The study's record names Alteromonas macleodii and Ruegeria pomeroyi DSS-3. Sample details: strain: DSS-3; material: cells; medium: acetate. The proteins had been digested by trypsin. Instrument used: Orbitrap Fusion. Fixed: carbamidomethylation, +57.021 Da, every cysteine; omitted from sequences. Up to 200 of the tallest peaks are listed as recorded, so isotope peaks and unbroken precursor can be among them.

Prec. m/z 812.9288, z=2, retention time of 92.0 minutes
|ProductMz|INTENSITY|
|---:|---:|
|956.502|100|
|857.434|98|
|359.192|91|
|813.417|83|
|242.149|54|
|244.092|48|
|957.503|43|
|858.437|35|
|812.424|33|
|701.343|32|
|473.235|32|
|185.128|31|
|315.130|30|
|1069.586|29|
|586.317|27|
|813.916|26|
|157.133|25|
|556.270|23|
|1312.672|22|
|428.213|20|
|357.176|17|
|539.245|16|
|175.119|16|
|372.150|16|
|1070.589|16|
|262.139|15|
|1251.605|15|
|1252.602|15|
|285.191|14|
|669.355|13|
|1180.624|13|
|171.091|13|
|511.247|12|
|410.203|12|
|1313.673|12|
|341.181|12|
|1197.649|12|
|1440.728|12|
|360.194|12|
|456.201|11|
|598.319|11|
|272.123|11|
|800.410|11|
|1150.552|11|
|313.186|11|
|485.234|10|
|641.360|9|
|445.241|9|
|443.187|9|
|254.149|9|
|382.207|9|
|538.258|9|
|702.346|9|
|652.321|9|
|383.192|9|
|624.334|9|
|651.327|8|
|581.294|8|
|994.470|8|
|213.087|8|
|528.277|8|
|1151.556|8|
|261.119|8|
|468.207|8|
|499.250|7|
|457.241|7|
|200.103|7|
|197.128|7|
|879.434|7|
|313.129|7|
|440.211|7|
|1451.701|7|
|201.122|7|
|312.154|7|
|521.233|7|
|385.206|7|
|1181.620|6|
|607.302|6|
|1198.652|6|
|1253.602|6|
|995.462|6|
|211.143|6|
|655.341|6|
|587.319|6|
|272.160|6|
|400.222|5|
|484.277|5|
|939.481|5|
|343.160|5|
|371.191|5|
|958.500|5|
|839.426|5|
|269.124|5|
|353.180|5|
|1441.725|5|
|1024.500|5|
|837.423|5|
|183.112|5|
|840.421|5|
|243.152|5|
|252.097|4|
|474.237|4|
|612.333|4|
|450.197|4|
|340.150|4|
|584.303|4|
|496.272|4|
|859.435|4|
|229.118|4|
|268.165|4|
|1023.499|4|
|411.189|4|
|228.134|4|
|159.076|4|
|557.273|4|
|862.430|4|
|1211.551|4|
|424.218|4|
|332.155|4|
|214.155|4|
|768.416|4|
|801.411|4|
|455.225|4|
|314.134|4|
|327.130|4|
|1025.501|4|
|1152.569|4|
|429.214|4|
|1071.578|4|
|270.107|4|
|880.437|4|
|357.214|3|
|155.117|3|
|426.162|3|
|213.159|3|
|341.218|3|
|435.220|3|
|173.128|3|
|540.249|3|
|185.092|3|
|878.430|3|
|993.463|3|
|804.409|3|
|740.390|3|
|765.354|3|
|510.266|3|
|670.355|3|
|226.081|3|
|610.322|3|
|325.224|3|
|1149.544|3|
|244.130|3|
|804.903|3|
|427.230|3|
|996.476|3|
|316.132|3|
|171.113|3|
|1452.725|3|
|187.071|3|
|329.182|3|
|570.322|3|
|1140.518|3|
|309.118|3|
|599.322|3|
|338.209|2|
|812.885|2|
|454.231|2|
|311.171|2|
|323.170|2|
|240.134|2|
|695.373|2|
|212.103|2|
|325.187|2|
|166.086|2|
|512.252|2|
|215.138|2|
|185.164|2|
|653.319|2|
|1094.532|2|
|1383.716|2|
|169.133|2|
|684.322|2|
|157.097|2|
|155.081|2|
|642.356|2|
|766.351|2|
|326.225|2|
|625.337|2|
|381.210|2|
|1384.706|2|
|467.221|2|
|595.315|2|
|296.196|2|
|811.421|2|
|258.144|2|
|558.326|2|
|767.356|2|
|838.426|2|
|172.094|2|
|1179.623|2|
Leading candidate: LAGADQIVGVDLNPDK (0.99)
Formula: C70H117N19O25
Matched intensity: 63%
Backbone bonds with an ion: 13 of 15
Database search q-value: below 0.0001
Observed mass: 1623.843 Da
Order taken from the database: L1-A2, D15-K16
Fragment assignments:
  157.097 internal VG
  157.133 a2
  159.076 internal AD-CO
  185.092 internal PD-CO
  185.128 b2
  185.164 internal IV-CO
  187.071 internal AD
  200.103 internal AGA
  201.122 internal DL-CO
  212.103 internal NP
  213.087 internal PD
  213.159 internal IV
  214.155 a3
  228.134 internal LN
  229.118 internal DL
  242.149 b3
  243.152 b3 M+1
  244.092 internal DQ
  244.130 y2-H2O
  262.139 y2
  272.123 internal GVD
  285.191 a4
  313.186 b4
  315.130 internal ADQ
  316.132 internal ADQ M+1
  325.187 internal LNP
  327.130 internal NPD
  341.181 y3-H2O
  341.218 internal QIV
  343.160 internal DLN
  357.176 internal DQI
  359.192 y3
  360.194 y3 M+1
  371.191 internal VGVD
  372.150 internal GADQ
  385.206 internal GVDL
  410.203 b5-H2O
  428.213 b5
  429.214 b5 M+1
  440.211 internal DLNP
  455.225 y4-H2O
  473.235 y4
  474.237 y4 M+1
  528.277 a6
  538.258 b6-H2O
  539.245 b6-NH3
  540.249 b6-NH3 M+1
  556.270 b6
  557.273 b6 M+1
  586.317 y5
  587.319 y5 M+1
  641.360 a7
  669.355 b7
  670.355 b7 M+1
  684.322 y6-NH3
  701.343 y6
  702.346 y6 M+1
  768.416 b8
  800.410 y7
  801.411 y7 M+1
  804.409 precursor-NH3(2+)
  804.903 precursor-NH3(2+) M+1
  839.426 y8-H2O
  857.434 y8
  858.437 y8 M+1
  859.435 y8 M+2
  939.481 y9-NH3
  956.502 y9
  957.503 y9 M+1
  958.500 y9 M+2
  1069.586 y10
  1070.589 y10 M+1
  1180.624 y11-NH3
  1181.620 y11-NH3 M+1
  1197.649 y11
  1198.652 y11 M+1
  1312.672 y12
  1313.673 y12 M+1
  1383.716 y13
  1440.728 y14
  1441.725 y14 M+1